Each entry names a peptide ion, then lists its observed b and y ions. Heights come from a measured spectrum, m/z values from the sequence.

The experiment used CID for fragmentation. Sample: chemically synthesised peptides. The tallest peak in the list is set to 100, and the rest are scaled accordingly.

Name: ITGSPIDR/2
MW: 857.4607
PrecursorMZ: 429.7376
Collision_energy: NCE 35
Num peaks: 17
175.119 2 y1
215.139 35 b2
250.645 2 y4^2
272.160 3 b3
290.146 1 y2
294.161 1 y5^2
322.672 2 y6^2
359.193 14 b4
373.196 6 y7^2
403.230 1 y3
456.245 1 b5
500.283 28 y4
569.329 1 b6
587.315 4 y5
644.336 100 y6
684.356 2 b7
745.384 17 y7

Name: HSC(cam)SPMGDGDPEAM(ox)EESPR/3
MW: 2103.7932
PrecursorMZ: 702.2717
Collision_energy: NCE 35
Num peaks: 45
225.098 1 b2
272.172 9 y2
285.110 1 b5^2
309.148 1 y5^2
350.631 1 b6^2
359.204 21 y3
379.141 1 b7^2
385.129 3 b3
418.184 4 y7^2
436.655 3 b8^2
465.166 1 b9^2
472.161 9 b4
488.246 17 y4
522.679 13 b10^2
531.232 100 y9^2
569.214 3 b5
571.206 4 b11^2
588.745 3 y10^2
617.256 25 y11^2
617.289 25 y5
635.727 7 b12^2
671.245 20 b13^2
674.770 11 y12^2
744.763 25 b14^2
757.276 2 b7
764.324 8 y6
809.284 17 b15^2
817.327 4 y15^2
835.361 7 y7
860.843 2 y16^2
872.303 4 b8
873.806 43 b16^2
917.322 31 b17^2
929.324 3 b9
964.404 2 y8
965.848 2 b18^2
984.374 1 y18^2
1044.351 42 b10
1061.457 28 y9
1141.404 1 b11
1176.484 1 y10
1233.505 1 y11
1270.446 2 b12
1341.483 1 b13
1488.519 1 b14

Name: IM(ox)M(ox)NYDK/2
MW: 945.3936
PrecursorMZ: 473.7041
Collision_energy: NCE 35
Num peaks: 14
147.113 9 y1
261.127 18 b2
262.140 19 y2
270.127 1 y4^2
343.644 10 y5^2
408.162 14 b3
417.162 43 y6^2
425.203 21 y3
522.205 5 b4
539.246 16 y4
685.268 15 b5
686.281 100 y5
800.295 26 b6
833.317 41 y6

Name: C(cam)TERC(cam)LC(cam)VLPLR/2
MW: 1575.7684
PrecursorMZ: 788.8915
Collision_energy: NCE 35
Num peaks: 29
262.086 4 b2
288.203 2 y2
379.223 1 y6^2
385.256 45 y3
391.128 3 b3
410.676 2 b6^2
490.691 8 b7^2
498.340 29 y4
515.780 2 y8^2
540.225 6 b8^2
547.229 15 b4
593.831 100 y9^2
596.767 4 b9^2
597.408 19 y5
645.294 3 b10^2
658.352 12 y10^2
707.260 8 b5
708.876 14 y11^2
757.439 70 y6
820.344 11 b6
870.523 26 y7
980.375 8 b7
1030.554 53 y8
1079.443 26 b8
1186.655 1 y9
1192.527 99 b9
1289.580 2 b10
1315.697 1 y10
1402.664 37 b11